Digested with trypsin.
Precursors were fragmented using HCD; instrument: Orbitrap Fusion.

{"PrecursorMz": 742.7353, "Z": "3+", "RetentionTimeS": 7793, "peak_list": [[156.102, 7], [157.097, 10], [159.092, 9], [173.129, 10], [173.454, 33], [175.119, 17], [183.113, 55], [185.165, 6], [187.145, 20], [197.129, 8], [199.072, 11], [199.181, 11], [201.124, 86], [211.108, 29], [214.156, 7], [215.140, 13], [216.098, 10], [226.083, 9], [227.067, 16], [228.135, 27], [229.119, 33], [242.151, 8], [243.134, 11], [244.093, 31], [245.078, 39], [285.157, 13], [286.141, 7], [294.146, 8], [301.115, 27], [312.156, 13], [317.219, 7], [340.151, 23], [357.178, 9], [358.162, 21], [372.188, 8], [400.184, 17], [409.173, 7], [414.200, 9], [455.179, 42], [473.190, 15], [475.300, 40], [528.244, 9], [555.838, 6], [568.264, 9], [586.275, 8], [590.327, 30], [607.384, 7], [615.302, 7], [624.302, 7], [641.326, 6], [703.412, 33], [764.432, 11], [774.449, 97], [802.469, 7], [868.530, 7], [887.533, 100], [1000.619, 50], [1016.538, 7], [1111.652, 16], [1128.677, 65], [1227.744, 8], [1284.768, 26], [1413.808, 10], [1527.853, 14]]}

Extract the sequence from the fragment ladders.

The neutral mass of the precursor (m/z 742.7353, 3+) is 2225.184 Da.

Beginning at water plus a proton (19.018), read the y ions from the C-terminus:
y1 175.119: +156.101 = R
y ion 475.300: +300.181 = an unassigned stretch
y ion 590.327: +115.027 = D
y ion 703.412: +113.085 = L/I
y ion 774.449: +71.037 = A
y ion 887.533: +113.084 = L/I
y ion 1000.619: +113.086 = L/I
y ion 1128.677: +128.058 = Q
y ion 1227.744: +99.067 = V
y ion 1284.768: +57.024 = G
y ion 1413.808: +129.040 = E
y ion 1527.853: +114.045 = N
From the last y ion to the intact peptide (MH+): 698.34 = an unassigned stretch

Start at 1.007 (a proton) and follow the b series from the N-terminus:
b2 229.119: +228.112 = perhaps D + L/I, or E + V, or M + P (order unknown)
b3 358.162: +129.043 = E
b4 473.190: +115.028 = D
b5 586.275: +113.085 = L/I

b 586.275 plus y 1527.853 differs from the neutral mass plus two protons by 113.07 = L/I

What the steps support is [gap 228.112]EDLLNEGVQLLALD[gap 300.181]R; they leave the rest open. Mass does not tell L from I, so L stands for either.

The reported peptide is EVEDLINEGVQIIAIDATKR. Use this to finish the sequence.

EV weighs 228.111, for the gap of 228.112.
ATK weighs 300.180, for the gap of 300.181.
Its calculated mass is 2225.190 Da, and the precursor gives 2225.184.

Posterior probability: 0.99
Labelled peaks:
int. GV: 157.097
y1: 175.119
a2: 201.124
b2-H2O: 211.108
int. QI-CO: 214.156
int. NE-CO: 216.098
int. NE-H2O: 226.083
int. ED-H2O: 227.067
int. IN: 228.135
b2: 229.119
int. QI: 242.151
int. NE: 244.093
int. ED: 245.078
int. GVQ: 285.157
int. EGV: 286.141
int. NEG: 301.115
b3-H2O: 340.151
int. INE: 357.178
b3: 358.162
int. NEGV: 400.184
int. INEG: 414.200
b4-H2O: 455.179
b4: 473.190
y4: 475.300
y10-H2O²⁺: 555.838
b5-H2O: 568.264
b5: 586.275
y5: 590.327
y6: 703.412
y14²⁺: 764.432
y7: 774.449
y8: 887.533
y9: 1000.619
y10-NH3: 1111.652
y10: 1128.677
y11: 1227.744
y12: 1284.768
y13: 1413.808
y14: 1527.853